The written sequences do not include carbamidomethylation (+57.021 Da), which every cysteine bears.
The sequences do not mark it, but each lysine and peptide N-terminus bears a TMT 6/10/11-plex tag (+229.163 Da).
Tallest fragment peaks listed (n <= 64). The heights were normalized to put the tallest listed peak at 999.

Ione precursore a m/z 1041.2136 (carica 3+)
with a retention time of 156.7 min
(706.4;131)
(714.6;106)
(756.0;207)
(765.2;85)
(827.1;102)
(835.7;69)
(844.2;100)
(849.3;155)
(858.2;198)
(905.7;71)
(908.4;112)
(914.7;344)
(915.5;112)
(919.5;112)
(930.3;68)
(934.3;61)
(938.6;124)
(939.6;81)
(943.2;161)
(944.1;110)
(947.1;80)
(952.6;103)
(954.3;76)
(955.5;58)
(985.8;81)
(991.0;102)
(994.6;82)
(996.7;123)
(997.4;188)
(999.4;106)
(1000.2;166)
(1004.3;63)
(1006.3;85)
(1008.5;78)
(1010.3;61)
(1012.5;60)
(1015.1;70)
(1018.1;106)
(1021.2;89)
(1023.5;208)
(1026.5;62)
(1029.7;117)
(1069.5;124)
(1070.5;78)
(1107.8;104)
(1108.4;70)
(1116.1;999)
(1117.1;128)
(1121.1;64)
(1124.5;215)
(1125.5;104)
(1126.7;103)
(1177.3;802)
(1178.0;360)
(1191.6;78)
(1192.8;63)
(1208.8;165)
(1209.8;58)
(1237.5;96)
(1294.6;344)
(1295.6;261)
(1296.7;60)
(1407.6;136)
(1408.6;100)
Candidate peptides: {"FIVQHTNPFNTWIGLTDSDGSWK": 0.99}
Modifications: only the fixed ones | Mass error: +3.7 ppm | Intensity explained: 36% | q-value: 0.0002 | Protein match: Asialoglycoprotein receptor 2 (ASGR2, P07307) | Precursor neutral mass: 3120.619 Da | Order not fixed by the main ion series: F1-T6, P8-N10, S18-D19, G20-K23
Labelled peaks:
y4: 706.4
b10^2: 714.6
b11-H2O^2: 756.0
b11^2: 765.2
b12^2: 858.2
y6: 908.4
b13^2: 914.7
b14^2: 943.2
b6: 955.5
y7: 1023.5
b7: 1069.5
b7 iso1: 1070.5
b17^2: 1107.8
y8: 1124.5
y8 iso1: 1125.5
b19^2: 1208.8
y9: 1237.5
y10: 1294.6
y10 iso1: 1295.6
y11: 1407.6
y11 iso1: 1408.6

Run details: The origin of the sample is Homo sapiens. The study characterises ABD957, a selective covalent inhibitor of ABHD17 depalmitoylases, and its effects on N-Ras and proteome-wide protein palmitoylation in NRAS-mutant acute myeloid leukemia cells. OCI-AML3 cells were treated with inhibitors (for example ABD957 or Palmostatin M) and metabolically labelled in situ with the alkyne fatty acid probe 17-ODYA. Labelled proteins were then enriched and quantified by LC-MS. Sample conditions: strain: OCI-AML3; material: cells. Protein digestion was performed with trypsin. The fragmentation method was CID. MS2 resolution: low (0.5 m/z tolerance).